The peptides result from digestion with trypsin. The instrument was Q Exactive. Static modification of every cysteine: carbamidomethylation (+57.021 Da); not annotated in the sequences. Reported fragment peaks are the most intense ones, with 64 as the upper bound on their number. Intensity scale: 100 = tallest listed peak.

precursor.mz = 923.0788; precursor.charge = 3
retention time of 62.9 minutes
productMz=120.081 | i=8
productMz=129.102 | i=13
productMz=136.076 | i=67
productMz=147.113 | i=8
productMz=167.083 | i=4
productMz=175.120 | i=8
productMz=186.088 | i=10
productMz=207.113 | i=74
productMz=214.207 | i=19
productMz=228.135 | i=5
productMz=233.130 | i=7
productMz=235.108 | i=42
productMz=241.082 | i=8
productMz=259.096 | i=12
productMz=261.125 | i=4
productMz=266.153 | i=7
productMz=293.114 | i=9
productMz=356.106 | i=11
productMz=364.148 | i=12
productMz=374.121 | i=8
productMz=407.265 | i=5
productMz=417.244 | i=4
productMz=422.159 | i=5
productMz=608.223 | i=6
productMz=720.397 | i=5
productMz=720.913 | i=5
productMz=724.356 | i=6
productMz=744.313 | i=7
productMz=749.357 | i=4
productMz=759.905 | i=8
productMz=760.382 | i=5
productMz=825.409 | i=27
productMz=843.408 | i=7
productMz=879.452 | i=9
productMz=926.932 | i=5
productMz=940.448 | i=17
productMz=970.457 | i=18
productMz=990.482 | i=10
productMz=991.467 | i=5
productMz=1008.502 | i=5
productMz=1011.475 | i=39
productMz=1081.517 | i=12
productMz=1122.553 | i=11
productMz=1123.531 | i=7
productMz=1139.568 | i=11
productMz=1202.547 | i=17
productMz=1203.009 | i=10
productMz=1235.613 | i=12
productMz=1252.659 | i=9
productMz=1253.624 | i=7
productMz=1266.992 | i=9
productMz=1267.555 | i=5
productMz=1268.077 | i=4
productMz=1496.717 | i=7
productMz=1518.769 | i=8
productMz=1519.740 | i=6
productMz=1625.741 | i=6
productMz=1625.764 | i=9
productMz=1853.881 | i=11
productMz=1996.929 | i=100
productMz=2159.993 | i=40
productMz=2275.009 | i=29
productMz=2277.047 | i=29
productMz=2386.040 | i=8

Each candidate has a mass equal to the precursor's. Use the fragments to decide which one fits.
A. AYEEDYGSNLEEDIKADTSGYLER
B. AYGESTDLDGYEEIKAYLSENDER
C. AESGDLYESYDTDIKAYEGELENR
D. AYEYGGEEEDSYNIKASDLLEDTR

A, sequence AYEEDYGSNLEEDIKADTSGYLER.

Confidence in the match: confident
Fragment assignments: 175.12 y1; 417.24 y3; 724.36 y6; 825.41 y7; 940.45 y8; 1011.48 y9; 1139.57 y10; 1252.66 y11; 1496.72 y13; 1625.76 y14; 926.93 y16(2+); 970.46 y17(2+); 1996.93 y18; 2159.99 y19; 2275.01 y20; 1202.55 y21(2+); 235.11 b2; 364.15 b3; 608.22 b5; 1122.55 y10-17; 1235.61 y11-17; 990.48 y18-17(2+); 2386.04 y21-18; 207.11 a2; 228.14 int(NL); 293.11 int(YE); 356.11 int(EED-18); 374.12 int(EED); 136.08 imm. Y
Probably co-isolated: GQLTTDQVFPYPSVLNEDQTQFLK (3+), giving 147.11 y1; 186.09 b2; 407.27 y3; 879.45 y7; 1008.50 y8; 1518.77 y13